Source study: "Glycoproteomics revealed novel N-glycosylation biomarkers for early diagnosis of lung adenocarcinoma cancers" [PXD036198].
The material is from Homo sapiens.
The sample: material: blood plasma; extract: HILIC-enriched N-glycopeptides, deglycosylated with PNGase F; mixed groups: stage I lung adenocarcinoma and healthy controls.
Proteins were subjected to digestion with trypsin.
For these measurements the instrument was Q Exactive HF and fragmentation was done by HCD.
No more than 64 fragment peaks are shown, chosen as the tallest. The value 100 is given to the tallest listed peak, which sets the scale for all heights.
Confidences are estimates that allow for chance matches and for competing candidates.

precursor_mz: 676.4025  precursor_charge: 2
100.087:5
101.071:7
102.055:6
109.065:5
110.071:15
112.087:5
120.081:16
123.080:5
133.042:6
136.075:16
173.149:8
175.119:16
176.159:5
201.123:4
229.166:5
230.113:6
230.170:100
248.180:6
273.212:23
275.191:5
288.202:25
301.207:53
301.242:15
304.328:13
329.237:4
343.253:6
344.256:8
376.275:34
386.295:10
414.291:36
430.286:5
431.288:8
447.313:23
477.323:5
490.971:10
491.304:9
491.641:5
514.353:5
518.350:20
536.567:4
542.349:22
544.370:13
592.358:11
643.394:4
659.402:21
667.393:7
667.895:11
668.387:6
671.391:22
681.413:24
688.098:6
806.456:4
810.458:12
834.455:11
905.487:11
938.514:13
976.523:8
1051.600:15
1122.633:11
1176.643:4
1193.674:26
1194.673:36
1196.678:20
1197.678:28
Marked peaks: immonium Q 101.071, immonium E 102.055, immonium Y 136.075, cleaved tag 230.170, a1 273.212, b1 301.207, y1 376.275, a2 386.295, b2 414.291, y2-NH3 430.286, y2 447.313, a3 514.353, y3 518.350, b3 542.349, a4 643.394, p-H2O++ 667.393, p-NH3++ 667.895, b4 671.391, y4 681.413, a5 806.456, y5 810.458, b5 834.455, b6 905.487, y6 938.514, b7 976.523, y7 1051.600
Possible peptides:
1) (tmt)-ALQEYAAK(tmt) - 0.99
Mods: a TMT 6/10/11-plex tag on the N-terminus and a TMT 6/10/11-plex tag on K8
Chemical formula: C56[13C]8H104N12[15N]2O17
Mass error: -0.6 ppm
Bond coverage: 7 of 7
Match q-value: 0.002
Organism: Homo sapiens
Residues the ladder does not order: none